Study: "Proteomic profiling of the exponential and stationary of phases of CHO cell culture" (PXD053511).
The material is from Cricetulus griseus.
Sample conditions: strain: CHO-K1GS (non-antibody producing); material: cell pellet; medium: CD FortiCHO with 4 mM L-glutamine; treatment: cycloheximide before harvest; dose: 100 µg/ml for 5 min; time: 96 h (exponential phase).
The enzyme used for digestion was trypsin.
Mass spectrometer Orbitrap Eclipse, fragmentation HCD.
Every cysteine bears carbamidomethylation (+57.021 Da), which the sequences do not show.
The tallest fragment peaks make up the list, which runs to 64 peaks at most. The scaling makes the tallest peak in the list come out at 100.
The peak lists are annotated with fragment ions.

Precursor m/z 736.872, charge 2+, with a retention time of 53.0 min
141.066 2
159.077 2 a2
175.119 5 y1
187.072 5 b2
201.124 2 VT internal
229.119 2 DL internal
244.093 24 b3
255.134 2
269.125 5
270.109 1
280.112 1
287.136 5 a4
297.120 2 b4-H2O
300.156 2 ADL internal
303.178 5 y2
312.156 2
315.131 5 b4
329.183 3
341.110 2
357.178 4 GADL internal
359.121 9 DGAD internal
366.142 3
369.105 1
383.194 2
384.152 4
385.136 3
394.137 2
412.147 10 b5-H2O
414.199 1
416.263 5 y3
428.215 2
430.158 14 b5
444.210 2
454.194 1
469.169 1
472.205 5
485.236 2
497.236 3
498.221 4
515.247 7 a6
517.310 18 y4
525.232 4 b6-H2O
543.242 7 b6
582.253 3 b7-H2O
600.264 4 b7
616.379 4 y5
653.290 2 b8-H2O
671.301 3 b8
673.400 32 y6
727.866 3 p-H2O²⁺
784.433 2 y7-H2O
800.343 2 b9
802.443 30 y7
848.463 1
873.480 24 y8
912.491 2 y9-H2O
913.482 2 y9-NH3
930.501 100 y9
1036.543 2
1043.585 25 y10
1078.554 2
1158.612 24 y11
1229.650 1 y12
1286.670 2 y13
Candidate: ADGADLGAEGVTLQR, confident, 99%
Modified residues: none
Molecular formula: C60H101N19O24
Calculated monoisotopic mass: 1471.7267 Da
Cleavages seen: 13 of 14
Source protein: Large neutral amino acids transporter small subunit 1 isoform X1 (Slc7a5, A0A8C2MQ76)
Observed mass: 1471.729 Da